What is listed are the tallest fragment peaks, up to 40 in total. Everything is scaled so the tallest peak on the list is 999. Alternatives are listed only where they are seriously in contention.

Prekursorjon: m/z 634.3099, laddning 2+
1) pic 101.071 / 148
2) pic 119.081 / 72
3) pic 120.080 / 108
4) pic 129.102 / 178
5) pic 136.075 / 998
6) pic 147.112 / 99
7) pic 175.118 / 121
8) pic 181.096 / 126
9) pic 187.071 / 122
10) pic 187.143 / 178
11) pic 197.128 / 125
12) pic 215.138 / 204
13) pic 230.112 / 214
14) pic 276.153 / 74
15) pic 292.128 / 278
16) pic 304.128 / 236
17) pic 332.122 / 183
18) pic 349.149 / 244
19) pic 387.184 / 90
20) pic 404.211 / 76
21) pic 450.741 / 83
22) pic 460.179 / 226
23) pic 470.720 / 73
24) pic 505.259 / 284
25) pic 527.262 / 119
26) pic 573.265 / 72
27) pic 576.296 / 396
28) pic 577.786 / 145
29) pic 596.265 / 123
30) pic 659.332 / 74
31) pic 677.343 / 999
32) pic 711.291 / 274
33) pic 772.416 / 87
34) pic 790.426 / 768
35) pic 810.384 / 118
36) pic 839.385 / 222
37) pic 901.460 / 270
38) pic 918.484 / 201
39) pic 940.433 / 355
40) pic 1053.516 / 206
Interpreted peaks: y1+ +K (147.112); y2+ +E (276.153); y3+ +Q (404.211); y4+ +T (505.259); y5+ +A (576.296); y6+ +T (677.343); y7+ +L (790.426); y8+ +Q (918.484); b2+ +EG (187.071); y1-H2O+ (129.102); y3-NH3+ (387.184); y6-H2O+ (659.332); y7-H2O+ (772.416); y8-NH3+ (901.460); y8-H2O++ (450.741); b3-H2O+ (332.122); b4-H2O+ (460.179); b5-H2O+ (573.265); int LT-CO (187.143); int LT-H2O (197.128); int LT (215.138); int TQ (230.112); int YQ (292.128); int GYQ (349.149); immonium Q (101.071); immonium Y (136.075)
Proposed sequence: EGYQLTATQEK - confident, 99%
Chemical formula: C54H86N14O21
Calculated monoisotopic mass: 1266.6092 Da
Share of listed intensity explained: 74%
Backbone bonds with an ion: 9 of 10
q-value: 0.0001
Source protein: Lipoprotein (VC_0132, Q9KVL0)
Protein positions: 311-321
Taxon: Vibrio cholerae
Residues the ladder does not order: E1-G2

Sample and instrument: Sampled organism(s): Vibrio cholerae O1 biovar El Tor str. N16961. The proteins underwent trypsin digestion. The fragmentation method was HCD, and the measurements were made on Q Exactive Plus.